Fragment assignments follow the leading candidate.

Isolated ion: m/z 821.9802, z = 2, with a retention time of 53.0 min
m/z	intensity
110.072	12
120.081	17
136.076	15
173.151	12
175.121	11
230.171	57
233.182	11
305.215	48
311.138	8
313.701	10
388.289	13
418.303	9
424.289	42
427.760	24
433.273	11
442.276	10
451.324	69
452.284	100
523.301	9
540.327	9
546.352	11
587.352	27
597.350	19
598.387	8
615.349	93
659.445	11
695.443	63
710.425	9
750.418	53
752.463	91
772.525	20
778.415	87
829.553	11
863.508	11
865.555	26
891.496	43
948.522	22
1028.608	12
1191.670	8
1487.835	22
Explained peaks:
y1 451.324
y2 598.387
y3 695.443
y4 752.463
y5 865.555
y5(2+) 433.273
y6 1028.608
y7 1191.670
b1 452.284
b2 615.349
b3 778.415
b4 891.496
b5 948.522
a1 424.289
a2 587.352
a3 750.418
imm(F) 120.081
imm(Y) 136.076
cleaved tag 305.215
First choice: (tmtpro)-FYYLGPFK(tmtpro)
Posterior probability: 99%
PTMs: a TMTpro tag on the N-terminus and a TMTpro tag on K8 | Chemical formula: C71[13C]14H121N11[15N]4O17 | Monoisotopic mass: 1641.9416 Da | Explained intensity: 73% | Bonds covered: 7 of 7 | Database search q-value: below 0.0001 | Protein match: Cadherin-10 (Cdh10, P70408) | Organism: Mus musculus

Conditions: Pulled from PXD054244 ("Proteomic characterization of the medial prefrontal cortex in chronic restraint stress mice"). Taxon: Mus musculus. The sample: material: medial prefrontal cortex. Proteolytic enzyme: trypsin. Instrument of acquisition: Orbitrap Fusion Lumos.